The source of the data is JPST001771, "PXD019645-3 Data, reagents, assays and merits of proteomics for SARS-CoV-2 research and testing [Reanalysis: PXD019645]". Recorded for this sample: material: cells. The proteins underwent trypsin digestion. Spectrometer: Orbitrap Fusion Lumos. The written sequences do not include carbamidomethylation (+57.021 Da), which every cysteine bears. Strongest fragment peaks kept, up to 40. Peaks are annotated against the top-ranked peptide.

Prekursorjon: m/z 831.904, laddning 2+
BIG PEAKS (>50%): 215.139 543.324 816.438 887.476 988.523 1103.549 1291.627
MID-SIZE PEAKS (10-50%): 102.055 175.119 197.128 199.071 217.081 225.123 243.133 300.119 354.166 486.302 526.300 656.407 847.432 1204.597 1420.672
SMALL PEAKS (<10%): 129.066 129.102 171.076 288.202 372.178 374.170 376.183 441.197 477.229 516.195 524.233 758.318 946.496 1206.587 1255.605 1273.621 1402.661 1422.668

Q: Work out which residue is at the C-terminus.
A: Arginine, symbol R.

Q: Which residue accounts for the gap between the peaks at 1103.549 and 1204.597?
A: A residue mass of 101.048, that of threonine (T), matches the observed gap of 101.048.

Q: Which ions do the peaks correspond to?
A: 175.12 is y1, 288.20 is y2, 486.30 is y4, 543.32 is y5, 656.41 is y6, 816.44 is y7, 887.48 is y8, 988.52 is y9, 1103.55 is y10, 1204.60 is y11, 1291.63 is y12, 1420.67 is y13, 243.13 is b2, 372.18 is b3, 526.30 is y5-NH3, 1273.62 is y12-H2O, 1402.66 is y13-H2O, 225.12 is b2-H2O, 354.17 is b3-H2O, 441.20 is b4-H2O, 758.32 is b7-H2O, 102.06 is a1, 215.14 is a2, 199.07 is internal-ES-H2O, 217.08 is internal-ES

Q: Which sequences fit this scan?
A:
1) EIESTDTACIGPTLR | secure

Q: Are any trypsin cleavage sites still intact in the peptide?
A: No site was missed.

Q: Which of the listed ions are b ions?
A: b2 and b3.